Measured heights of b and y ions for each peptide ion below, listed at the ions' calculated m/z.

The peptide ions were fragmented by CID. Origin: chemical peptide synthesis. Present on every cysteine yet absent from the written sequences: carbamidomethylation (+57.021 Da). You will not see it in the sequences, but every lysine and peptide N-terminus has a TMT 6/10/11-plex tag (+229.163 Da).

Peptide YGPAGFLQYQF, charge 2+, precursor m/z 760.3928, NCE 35
294.1448	12	y2
393.2336	9	b1
450.2550	5	b2
457.2082	21	y3
547.3077	1	b3
585.2667	19	y4
618.3448	30	b4
675.3663	23	b5
698.3508	23	y5
822.4348	55	b6
845.4192	4	y6
902.4407	9	y7
935.5188	56	b7
1063.5774	100	b8
1070.5305	3	y9
1127.5520	8	y10
1226.6407	32	b9

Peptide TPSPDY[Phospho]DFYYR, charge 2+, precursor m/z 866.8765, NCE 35
331.2179	41	b1
338.1823	6	y2
428.2707	3	b2
501.2456	6	y3
515.3027	19	b3
609.7288	9	y8++
612.3555	1	b4
648.3140	100	y4
653.2448	2	y9++
701.7712	6	y10++
727.3824	47	b5
763.3409	9	y5
970.4120	3	b6
1006.3706	57	y6
1085.4390	52	b7
1121.3976	4	y7
1218.4503	35	y8
1232.5074	8	b8
1305.4824	14	y9
1395.5707	11	b9
1402.5352	96	y10
1558.6340	9	b10

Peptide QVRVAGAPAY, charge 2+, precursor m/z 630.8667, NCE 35
182.0812	1	y1
253.1183	4	y2
350.1711	32	y3
358.2288	3	b1
392.2556	4	b5++
421.2082	15	y4
456.2849	31	b7++
457.2972	9	b2
504.8112	35	b8++
540.3298	84	b9++
549.2667	100	y6
613.3983	10	b3
648.3351	1	y7
712.4667	3	b4
783.5038	7	b5
804.4363	4	y8
840.5253	8	b6
903.5047	3	y9
911.5624	49	b7
1079.6523	5	b9

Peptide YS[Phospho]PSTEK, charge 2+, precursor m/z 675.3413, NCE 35
376.2757	13	y1
393.2336	7	b1
505.3183	6	y2
560.2319	25	b2
606.3660	6	y3
657.2847	67	b3
693.3980	2	y4
790.4508	100	y5
957.4492	5	y6
974.4070	3	b6

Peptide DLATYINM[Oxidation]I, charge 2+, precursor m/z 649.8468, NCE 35
279.1373	13	y2
393.1802	46	y3
458.2812	5	b2
506.2643	21	y4
529.3184	28	b3
630.3660	33	b4
669.3276	18	y5
770.3753	15	y6
793.4293	49	b5
841.4124	3	y7
906.5134	100	b6
1020.5563	28	b7
1167.5917	3	b8

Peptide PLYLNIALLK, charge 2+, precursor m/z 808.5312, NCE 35
327.2230	2	b1
376.2757	41	y1
393.7862	2	y5++
440.3070	16	b2
489.3598	22	y2
507.3496	5	y7++
588.8813	3	y8++
602.4438	19	y3
603.3704	28	b3
645.4233	9	y9++
673.4810	100	y4
716.4544	29	b4
786.5651	87	y5
830.4974	29	b5
900.6080	25	y6
943.5814	28	b6
1013.6920	22	y7
1014.6185	25	b7
1127.7026	19	b8
1176.7554	13	y8
1240.7866	20	b9
1289.8395	5	y9

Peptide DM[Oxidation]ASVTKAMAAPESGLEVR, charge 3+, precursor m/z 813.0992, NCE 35
274.1874	33	y2
345.1971	17	b1
604.3415	17	b7++
639.8600	17	b8++
660.3675	50	y6
705.3802	33	b9++
740.8989	83	b10++
776.4174	83	b11++
794.4399	33	y13++
886.4629	100	y8
889.4651	50	b13++
938.0140	17	y16++
957.5000	33	y9
1018.0339	17	b16++
1028.5371	50	y10
1082.5552	100	b17++
1132.0894	17	b18++
1159.5776	17	y11
1230.6147	17	y12

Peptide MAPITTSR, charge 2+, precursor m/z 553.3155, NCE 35
175.1190	28	y1
262.1510	5	y2
289.1689	2	y5++
337.6952	3	y6++
361.2107	52	b1
363.1987	11	y3
373.2138	3	y7++
432.2478	80	b2
464.2463	12	y4
529.3006	25	b3
577.3304	8	y5
642.3846	55	b4
674.3832	100	y6
743.4323	43	b5
745.4203	85	y7
844.4800	20	b6
931.5120	45	b7

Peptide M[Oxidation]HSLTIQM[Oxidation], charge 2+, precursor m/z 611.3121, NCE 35
294.1118	24	y2
407.1959	14	y3
408.2178	21	b5++
464.7598	21	b6++
508.2436	10	y4
514.2645	17	b2
528.7891	100	b7++
714.3806	14	b4
815.4283	31	b5
928.5123	72	b6
1056.5709	10	b7

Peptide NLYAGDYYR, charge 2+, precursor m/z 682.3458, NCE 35
338.1823	1	y2
344.2131	13	b1
457.2972	13	b2
501.2456	95	y3
510.7429	2	y8++
616.2725	3	y4
620.3605	18	b3
673.2940	40	y5
691.3976	8	b4
744.3311	9	y6
748.4191	5	b5
863.4460	100	b6
907.3945	18	y7
1020.4785	11	y8
1026.5094	15	b7
1189.5728	11	b8

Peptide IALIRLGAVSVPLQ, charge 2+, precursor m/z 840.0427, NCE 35
343.2543	7	b1
357.2133	25	y3
414.2914	6	b2
456.2816	2	y4
519.3553	4	b8++
527.3754	9	b3
568.8895	11	b9++
612.4055	38	b10++
633.4006	2	y12++
640.4595	6	b4
661.9397	92	b11++
710.4661	30	b12++
767.0081	73	b13++
796.5606	5	b5
909.6447	4	b6
966.6661	5	b7
1037.7032	7	b8
1039.6259	7	y10
1136.7717	19	b9
1152.7100	8	y11
1223.8037	12	b10
1265.7939	6	y12
1322.8721	100	b11
1336.8311	18	y13
1533.0089	2	b13

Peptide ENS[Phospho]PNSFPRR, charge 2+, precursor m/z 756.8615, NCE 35
331.2201	17	y2
359.2128	38	b1
428.2728	34	y3
437.2381	7	y7++
473.2557	41	b2
520.7373	14	y8++
575.3412	31	y4
640.2541	31	b3
662.3733	65	y5
669.8057	59	b9++
737.3068	52	b4
776.4162	7	y6
851.3498	31	b5
873.4689	100	y7
938.3818	10	b6
1040.4673	21	y8
1085.4502	3	b7
1154.5103	45	y9
1338.6041	48	b9

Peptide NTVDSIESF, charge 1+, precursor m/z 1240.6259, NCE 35
445.2608	9	b2
544.3292	14	b3
659.3562	100	b4
746.3882	43	b5
859.4723	47	b6
897.4200	1	y8
988.5148	91	b7
1075.5469	53	b8

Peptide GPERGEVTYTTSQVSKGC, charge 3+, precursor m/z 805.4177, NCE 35
287.1917	3	b1
335.1977	3	b4++
363.7084	1	b5++
384.2444	1	b2
390.2178	3	y5++
428.2297	12	b6++
454.2471	2	y6++
477.7639	3	b7++
497.7631	1	y7++
513.2870	9	b3
528.2878	11	b8++
548.2869	1	y8++
593.3278	15	y3
598.8108	2	y9++
609.8195	27	b9++
660.3433	30	b10++
669.3881	4	b4
680.3599	100	y4
710.8671	29	b11++
730.8663	5	y11++
754.3831	29	b12++
779.4283	56	y5
780.4005	18	y12++
818.4124	67	b13++
844.9218	5	y13++
855.4522	7	b6
867.9467	63	b14++
907.4869	17	y6
911.4626	17	b15++
951.4830	14	y15++
954.5206	6	b7
994.5189	30	y7
1055.5682	6	b8
1064.5308	12	y17++
1090.0916	4	b16++
1095.5665	20	y8
1118.6023	7	b17++
1196.6143	12	y9
1218.6316	10	b9
1319.6793	4	b10
1359.6776	3	y10
1420.7269	3	b11
1460.7252	2	y11
1507.7590	2	b12
1559.7937	2	y12
1635.8176	3	b13